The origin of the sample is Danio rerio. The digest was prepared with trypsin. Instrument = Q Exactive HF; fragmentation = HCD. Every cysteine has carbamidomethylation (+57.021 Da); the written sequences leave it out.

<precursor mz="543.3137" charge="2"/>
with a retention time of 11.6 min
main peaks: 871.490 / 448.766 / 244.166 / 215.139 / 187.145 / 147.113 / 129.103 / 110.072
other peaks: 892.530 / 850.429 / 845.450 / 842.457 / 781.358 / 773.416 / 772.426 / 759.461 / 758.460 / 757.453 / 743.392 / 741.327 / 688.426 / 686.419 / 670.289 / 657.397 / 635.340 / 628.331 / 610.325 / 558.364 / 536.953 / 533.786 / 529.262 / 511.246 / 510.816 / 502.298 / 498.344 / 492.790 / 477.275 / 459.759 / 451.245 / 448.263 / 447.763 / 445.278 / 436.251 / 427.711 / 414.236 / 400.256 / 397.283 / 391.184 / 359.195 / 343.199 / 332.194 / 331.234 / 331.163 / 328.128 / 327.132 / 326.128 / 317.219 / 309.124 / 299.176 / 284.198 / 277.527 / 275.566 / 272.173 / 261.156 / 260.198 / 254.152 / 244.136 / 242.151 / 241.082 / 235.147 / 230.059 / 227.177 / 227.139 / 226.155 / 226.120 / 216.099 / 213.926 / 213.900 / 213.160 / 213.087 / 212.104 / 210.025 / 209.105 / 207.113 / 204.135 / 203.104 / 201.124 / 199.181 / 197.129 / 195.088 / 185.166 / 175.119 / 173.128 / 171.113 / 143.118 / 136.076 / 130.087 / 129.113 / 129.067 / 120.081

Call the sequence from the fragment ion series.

Precursor m/z = 543.3137, charge = 2+, neutral mass = 1084.613 Da.

y series, C-terminal residue first, counted from water plus a proton (19.018):
y1 147.113: +128.095 = K
y2 244.166: +97.053 = P
y 400.256: +156.090 = a gap consistent with R, or G + V
y 657.397: +257.141 = a gap consistent with E + K, or R + T
y 772.426: +115.029 = D
y 871.490: +99.064 = V
From the end of the y ladder to the whole peptide (MH+): 214.13 = a gap consistent with L/I + T

In the b series, reading runs from the N-terminus and begins at a proton (1.007):
b2 215.139: +214.132 = a gap consistent with L/I + T
b 743.392: +528.253 = a stretch of undetermined residues
b 842.457: +99.065 = V
From the last b ion up to MH+ less water: 225.15 = a gap consistent with K + P

Joining the ladders at b 743.392 and y 400.256: 57.02 = G

Putting the steps together: [gap 214.132]VD[gap 257.141]GVPK. This is not a full sequence.

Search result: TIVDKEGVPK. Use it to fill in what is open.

214.132: TI, 214.132 by calculation
257.141: KE, 257.138 by calculation
Peptide mass: 1084.613 Da (calculated).

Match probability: 99%
Peak identities: 129.103 (y1-H2O+); 130.087 (y1-NH3+); 147.113 (y1+); 187.145 (a2+); 197.129 (b2-H2O+); 215.139 (b2+); 226.155 (y2-H2O+); 227.139 (y2-NH3+); 244.166 (y2+); 254.152 (internal-GVP); 343.199 (internal-VDK); 400.256 (y4+); 414.236 (internal-KEGV); 436.251 (y8++); 492.790 (y9++); 657.397 (y6+); 743.392 (b7+); 772.426 (y7+); 842.457 (b8+); 871.490 (y8+)